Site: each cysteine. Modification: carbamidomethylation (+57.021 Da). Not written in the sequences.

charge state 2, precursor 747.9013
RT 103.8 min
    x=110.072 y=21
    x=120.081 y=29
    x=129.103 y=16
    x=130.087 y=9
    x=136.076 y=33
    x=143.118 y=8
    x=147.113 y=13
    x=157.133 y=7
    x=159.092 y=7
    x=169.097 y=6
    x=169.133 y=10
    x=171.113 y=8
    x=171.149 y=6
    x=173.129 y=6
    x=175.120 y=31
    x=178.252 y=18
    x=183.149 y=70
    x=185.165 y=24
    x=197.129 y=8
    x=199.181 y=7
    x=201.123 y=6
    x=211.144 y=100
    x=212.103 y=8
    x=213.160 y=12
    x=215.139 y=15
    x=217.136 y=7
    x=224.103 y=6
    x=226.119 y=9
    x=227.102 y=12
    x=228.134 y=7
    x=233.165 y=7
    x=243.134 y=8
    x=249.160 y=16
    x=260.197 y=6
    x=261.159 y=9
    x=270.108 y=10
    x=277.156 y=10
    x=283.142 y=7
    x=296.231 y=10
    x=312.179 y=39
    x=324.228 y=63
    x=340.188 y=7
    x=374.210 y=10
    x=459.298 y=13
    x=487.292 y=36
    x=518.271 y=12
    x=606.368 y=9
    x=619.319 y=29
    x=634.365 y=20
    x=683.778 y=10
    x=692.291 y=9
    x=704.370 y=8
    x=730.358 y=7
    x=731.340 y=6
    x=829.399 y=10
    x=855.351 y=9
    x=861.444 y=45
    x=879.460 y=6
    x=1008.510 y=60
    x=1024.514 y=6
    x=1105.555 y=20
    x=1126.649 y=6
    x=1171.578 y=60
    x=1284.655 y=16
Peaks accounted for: 175.120: y1, 879.460: y7, 1008.510: y8, 1105.555: y9, 277.156: b2, 487.292: b4, 861.444: y7-18, 249.160: a2, 459.298: a4, 324.228: int LLP, 340.188: int LPE, 136.076: imm. Y
Peptide call: YLLPEAVEEYIR, probability 90%
Modifications: none | Chemical formula: C70H107N15O21 | Theoretical neutral mass: 1493.7766 Da | Precursor mass error: +7.7 ppm | Intensity explained: 30% | Bonds covered: 5 of 11 | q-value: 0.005 | Neutral mass: 1493.788 Da | Order not shown by the fragments: Y1-L2, A6-I11

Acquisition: The specimen is from Moorella thermoacetica ATCC 39073. Sample conditions: strain: ATCC 39073. The digest was prepared with trypsin. The instrument in this experiment was Orbitrap Fusion Lumos; ions were fragmented by HCD.